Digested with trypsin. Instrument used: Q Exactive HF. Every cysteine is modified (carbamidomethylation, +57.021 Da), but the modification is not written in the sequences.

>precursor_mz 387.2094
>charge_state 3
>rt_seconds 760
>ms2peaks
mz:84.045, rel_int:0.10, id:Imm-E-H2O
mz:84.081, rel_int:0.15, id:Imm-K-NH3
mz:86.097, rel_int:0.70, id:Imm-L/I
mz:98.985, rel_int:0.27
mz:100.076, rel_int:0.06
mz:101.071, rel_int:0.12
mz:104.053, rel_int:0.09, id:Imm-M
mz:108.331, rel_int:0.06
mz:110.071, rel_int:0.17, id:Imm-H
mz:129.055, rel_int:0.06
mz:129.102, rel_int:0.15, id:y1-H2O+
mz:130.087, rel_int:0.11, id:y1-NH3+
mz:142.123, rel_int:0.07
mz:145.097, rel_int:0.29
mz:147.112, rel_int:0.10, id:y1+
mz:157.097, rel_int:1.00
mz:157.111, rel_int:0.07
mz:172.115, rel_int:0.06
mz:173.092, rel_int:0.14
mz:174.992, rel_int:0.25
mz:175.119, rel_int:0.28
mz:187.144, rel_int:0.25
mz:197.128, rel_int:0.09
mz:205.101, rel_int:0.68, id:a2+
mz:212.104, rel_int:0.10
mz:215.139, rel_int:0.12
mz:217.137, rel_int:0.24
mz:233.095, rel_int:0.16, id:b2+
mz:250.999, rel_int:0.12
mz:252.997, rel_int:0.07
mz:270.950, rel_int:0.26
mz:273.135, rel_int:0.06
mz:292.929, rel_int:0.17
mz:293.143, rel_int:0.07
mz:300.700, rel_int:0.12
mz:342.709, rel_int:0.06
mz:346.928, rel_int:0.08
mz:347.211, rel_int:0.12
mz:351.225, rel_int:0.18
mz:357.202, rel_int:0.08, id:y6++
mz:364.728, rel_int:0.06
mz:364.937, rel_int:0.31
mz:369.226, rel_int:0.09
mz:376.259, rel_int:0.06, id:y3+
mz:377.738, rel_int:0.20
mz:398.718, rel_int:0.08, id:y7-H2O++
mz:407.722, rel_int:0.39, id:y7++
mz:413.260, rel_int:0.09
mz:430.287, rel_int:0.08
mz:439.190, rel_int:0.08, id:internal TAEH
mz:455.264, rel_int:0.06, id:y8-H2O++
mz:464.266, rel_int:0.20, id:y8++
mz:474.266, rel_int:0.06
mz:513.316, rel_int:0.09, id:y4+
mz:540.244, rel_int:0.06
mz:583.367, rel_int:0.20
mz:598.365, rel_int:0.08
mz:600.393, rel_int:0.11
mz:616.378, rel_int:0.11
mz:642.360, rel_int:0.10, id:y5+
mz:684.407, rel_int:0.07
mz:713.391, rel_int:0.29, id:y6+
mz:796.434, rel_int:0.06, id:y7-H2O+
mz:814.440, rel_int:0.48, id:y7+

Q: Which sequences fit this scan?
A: TMITAEHTKK
Posterior probability: 99%